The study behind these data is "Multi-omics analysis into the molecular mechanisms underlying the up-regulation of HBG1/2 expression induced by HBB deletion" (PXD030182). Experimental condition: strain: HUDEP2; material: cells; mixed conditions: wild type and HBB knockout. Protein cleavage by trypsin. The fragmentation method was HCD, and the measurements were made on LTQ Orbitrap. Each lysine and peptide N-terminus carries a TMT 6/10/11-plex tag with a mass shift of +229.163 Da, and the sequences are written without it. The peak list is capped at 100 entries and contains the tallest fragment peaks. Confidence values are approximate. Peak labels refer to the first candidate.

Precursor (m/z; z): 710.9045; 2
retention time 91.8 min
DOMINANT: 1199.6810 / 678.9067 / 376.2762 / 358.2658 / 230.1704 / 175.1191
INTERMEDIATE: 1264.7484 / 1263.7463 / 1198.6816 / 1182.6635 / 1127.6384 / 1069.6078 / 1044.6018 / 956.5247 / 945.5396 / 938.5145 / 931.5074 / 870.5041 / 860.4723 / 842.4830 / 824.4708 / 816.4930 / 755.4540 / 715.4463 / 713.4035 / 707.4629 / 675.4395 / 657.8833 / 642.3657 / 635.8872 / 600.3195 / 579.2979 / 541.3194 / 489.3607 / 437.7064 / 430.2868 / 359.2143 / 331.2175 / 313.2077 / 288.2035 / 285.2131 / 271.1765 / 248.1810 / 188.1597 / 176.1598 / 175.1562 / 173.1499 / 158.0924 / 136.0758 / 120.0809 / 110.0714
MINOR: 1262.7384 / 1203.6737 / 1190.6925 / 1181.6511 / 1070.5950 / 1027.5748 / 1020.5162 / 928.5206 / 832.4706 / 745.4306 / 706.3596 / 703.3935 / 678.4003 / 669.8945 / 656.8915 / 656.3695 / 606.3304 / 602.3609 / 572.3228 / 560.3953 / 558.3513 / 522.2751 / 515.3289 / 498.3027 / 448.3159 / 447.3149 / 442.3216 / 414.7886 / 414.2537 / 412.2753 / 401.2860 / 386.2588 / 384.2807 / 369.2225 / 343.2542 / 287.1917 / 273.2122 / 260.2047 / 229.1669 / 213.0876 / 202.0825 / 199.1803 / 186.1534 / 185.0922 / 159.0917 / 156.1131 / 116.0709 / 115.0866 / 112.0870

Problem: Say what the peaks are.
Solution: 175.1191 = y_1, 288.2035 = y_2, 401.2860 = y_3, 515.3289 = y_4, 602.3609 = y_5, 715.4463 = y_6, 816.4930 = y_7, 945.5396 = y_8, 1044.6018 = y_9, 706.3596 = b_4, 1020.5162 = b_7, 158.0924 = y_1-NH3, 271.1765 = y_2-NH3, 498.3027 = y_4-NH3, 928.5206 = y_8-NH3, 1027.5748 = y_9-NH3, 412.2753 = b_2-CH4SO, 541.3194 = b_3-CH4SO, 642.3657 = b_4-CH4SO, 755.4540 = b_5-CH4SO, 842.4830 = b_6-CH4SO, 956.5247 = b_7-CH4SO, 1069.6078 = b_8-CH4SO, 678.9067 = precursor-CH4SO++, 112.0870 = imm R-NH3, 230.1704 = tag ion

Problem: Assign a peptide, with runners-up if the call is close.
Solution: M[Oxidation]VETLSNLLR
Confidence: very high, 99%

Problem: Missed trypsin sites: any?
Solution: Missed sites: 0.

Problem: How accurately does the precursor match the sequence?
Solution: Calculation gives m/z 710.9052, hence an error of -1.0 ppm.

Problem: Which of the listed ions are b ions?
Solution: b4 and b7.